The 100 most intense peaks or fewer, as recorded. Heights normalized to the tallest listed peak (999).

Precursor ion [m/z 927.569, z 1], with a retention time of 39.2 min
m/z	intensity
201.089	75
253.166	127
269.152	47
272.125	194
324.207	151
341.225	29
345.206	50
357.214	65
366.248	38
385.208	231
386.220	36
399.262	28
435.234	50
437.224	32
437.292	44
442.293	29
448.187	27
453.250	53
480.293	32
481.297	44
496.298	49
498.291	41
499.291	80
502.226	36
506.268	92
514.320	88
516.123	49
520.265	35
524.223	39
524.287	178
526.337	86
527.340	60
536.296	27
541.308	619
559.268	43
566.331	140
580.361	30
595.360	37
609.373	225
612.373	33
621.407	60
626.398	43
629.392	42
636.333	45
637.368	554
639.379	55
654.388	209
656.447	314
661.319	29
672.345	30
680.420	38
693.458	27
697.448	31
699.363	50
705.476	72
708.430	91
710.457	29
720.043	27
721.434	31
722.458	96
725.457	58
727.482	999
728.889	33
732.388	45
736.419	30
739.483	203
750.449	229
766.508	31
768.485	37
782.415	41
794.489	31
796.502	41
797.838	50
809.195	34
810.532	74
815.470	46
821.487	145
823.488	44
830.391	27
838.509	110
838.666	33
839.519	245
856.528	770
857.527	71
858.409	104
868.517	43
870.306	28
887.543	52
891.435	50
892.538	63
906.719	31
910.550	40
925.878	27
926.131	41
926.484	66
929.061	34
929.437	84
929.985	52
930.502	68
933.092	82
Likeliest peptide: AEAIRILAA (confidence 0.99)
PTMs: none
Theoretical neutral mass: 926.5549 Da
Share of listed intensity explained: 53%
Protein match: Stomatin-like protein 2, mitochondrial (STOML2, Q9UJZ1)
Fragment assignments: 201.089 (b2) | 272.125 (b3) | 341.225 (int. AIR) | 357.214 (a4) | 385.208 (b4) | 524.287 (b5-NH3) | 526.337 (y5-NH3) | 527.340 (y5-NH3+i) | 541.308 (b5) | 626.398 (a6) | 637.368 (b6-NH3) | 654.388 (b6) | 656.447 (y6) | 710.457 (y7-NH3) | 727.482 (y7) | 750.449 (b7-NH3) | 821.487 (b8-NH3) | 838.509 (b8) | 856.528 (y8) | 857.527 (y8+i) | 910.550 (p-NH3)

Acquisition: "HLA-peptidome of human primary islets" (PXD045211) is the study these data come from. The specimen is from Homo sapiens. Conditions of this sample: material: pancreatic islets; clinical group: non-diabetic donor; treatment: none (untreated); extract: HLA class I-bound peptides (W6/32 immunoprecipitation). Take into account that no protease digestion was applied to these peptides. Instrument of acquisition: timsTOF SCP.